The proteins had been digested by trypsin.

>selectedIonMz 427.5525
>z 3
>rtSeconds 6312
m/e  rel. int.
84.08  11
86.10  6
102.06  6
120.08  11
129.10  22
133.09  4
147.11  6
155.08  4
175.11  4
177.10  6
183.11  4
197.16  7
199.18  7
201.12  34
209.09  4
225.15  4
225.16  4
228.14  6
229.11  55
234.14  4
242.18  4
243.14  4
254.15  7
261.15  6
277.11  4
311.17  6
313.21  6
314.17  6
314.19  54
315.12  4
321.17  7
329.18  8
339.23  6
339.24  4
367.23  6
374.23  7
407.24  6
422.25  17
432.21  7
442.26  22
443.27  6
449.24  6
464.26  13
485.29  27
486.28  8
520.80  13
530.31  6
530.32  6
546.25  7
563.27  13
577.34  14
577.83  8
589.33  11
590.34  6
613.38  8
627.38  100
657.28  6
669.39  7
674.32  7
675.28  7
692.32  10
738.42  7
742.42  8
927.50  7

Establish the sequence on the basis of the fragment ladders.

A neutral mass of 1279.636 Da follows from the precursor at m/z 427.5525 with charge 3+.

y ladder, read from the C-terminal end, beginning with water plus a proton (19.018):
y1 147.11: +128.09 = K
y2 234.14: +87.03 = S
y3 321.17: +87.03 = S
y4 449.24: +128.07 = Q
y5 563.27: +114.03 = N
y6 692.32: +129.05 = E
Delta mass, final y ion to intact peptide (MH+): 588.32 = a gap, not read here

b ions: N-terminus first, starting mass one proton (1.007):
b(n) 329.18: +328.17 = a gap, not read here
b(n) 442.26: +113.08 = L/I
b(n) 589.33: +147.07 = F

Putting the steps together: <328.17>LFENQSSK. This is not a full sequence. Read L as L or I.

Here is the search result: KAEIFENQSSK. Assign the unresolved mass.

328.17 = KAE (calculated 328.175)
Calculated mass 1279.641 Da; observed 1279.636 Da.

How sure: firm
Assigned peaks: 86.10 = imm L/I, 120.08 = imm F, 129.10 = y1-H2O, 147.11 = y1, 183.11 = b2-NH3, 234.14 = y2, 311.17 = b3-H2O, 321.17 = y3, 329.18 = b3, 432.21 = y4-NH3, 442.26 = b4, 449.24 = y4, 546.25 = y5-NH3, 563.27 = y5, 589.33 = b5, 674.32 = y6-H2O, 675.28 = y6-NH3, 692.32 = y6